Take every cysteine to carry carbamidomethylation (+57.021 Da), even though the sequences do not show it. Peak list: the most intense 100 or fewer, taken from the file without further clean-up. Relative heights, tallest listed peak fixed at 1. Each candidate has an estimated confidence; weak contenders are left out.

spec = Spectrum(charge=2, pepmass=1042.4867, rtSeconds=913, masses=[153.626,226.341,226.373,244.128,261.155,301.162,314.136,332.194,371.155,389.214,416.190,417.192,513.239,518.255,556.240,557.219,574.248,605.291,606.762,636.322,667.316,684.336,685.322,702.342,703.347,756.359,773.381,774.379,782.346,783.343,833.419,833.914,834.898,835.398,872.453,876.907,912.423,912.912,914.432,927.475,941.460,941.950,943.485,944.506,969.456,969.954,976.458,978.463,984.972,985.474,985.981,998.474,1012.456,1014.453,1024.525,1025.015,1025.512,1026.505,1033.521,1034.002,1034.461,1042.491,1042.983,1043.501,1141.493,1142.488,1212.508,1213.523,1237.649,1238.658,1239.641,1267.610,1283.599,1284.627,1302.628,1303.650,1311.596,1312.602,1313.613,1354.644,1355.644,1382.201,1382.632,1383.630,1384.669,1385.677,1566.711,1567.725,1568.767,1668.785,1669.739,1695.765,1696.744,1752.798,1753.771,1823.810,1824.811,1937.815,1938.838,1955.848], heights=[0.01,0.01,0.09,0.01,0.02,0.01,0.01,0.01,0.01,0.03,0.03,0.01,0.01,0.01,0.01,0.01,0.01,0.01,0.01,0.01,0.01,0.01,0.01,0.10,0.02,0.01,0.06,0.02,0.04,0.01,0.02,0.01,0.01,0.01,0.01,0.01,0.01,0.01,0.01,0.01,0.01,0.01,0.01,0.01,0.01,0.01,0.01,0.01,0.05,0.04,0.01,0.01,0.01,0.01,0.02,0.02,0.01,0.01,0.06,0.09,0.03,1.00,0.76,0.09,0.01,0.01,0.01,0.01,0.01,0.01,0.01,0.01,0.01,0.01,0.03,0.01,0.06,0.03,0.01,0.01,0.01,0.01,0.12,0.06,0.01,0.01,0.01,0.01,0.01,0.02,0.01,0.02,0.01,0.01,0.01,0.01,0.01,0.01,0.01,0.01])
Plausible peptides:
1. DSGRPPGDSSGQAVAPSEGANK, 99%
Elemental formula: C83H134N28O35 | Theoretical neutral mass: 2082.9566 Da | Intensity explained: 81% | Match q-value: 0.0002 | Protein: Rho guanine nucleotide exchange factor 5 (ARHGEF5, Q12774) | Taxon: Homo sapiens | Neutral mass: 2082.959 Da
Matched peaks: 1042.491 = p^2, 1042.983 = p^2+i, 1382.632 = b15, 702.342 = y7, 1311.596 = b14, 1383.630 = b15+i, 773.381 = y8, 984.972 = y21^2, 782.346 = b8, 985.474 = y21^2+i, 1302.628 = y14, 389.214 = y4, 416.190 = b4, 1312.602 = b14+i, 703.347 = y7+i, 1695.765 = b18, 1668.785 = y18, 261.155 = y2, 774.379 = y8+i, 685.322 = y7-17, 1354.644 = a15, 1141.493 = b12, 783.343 = b8+i, 943.485 = y10, 1283.599 = a14, 1212.508 = b13, 1823.810 = b20, 872.453 = y9, 684.336 = y7-18, 835.398 = y18^2+i, 1824.811 = b20+i, 1355.644 = a15+i, 332.194 = y3, 834.898 = y18^2, 556.240 = internal PSEGAN, 518.255 = y5, 1142.488 = b12+i, 1566.711 = b17, 1284.627 = y14-18, 513.239 = b5, 756.359 = y8-17, 667.316 = b7, 314.136 = internal PSE, 985.981 = y21^2+2i, 912.423 = b20^2, 1567.725 = b17+i, 1752.798 = b19, 301.162 = internal SGR, 605.291 = y6, 876.907 = b19^2, 976.458 = y21-17^2, 417.192 = b4+i, 371.155 = internal PSEG, 244.128 = y2-17, 1313.613 = b14+2i, 606.762 = b13^2, 941.460 = y20^2

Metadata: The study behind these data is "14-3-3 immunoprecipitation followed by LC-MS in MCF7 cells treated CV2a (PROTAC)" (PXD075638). Taxon: Homo sapiens. The study tests whether a molecular glue-based PROTAC (CV2a), linking a 14-3-3/ERα stabilizer to a VHL ligand, stabilizes the 14-3-3/ERα complex in cells. MCF7 cells were treated with vehicle (DMSO) or 10 µM CV2a for 6 or 24 h, and endogenous 14-3-3 was immunoprecipitated and its interactors were profiled by label-free LC-MS/MS. Sample conditions: strain: MCF7; material: cells; extract: pan-14-3-3 immunoprecipitation. Enzyme used for proteolysis: trypsin. Instrument: Orbitrap Exploris 480; fragmentation: HCD.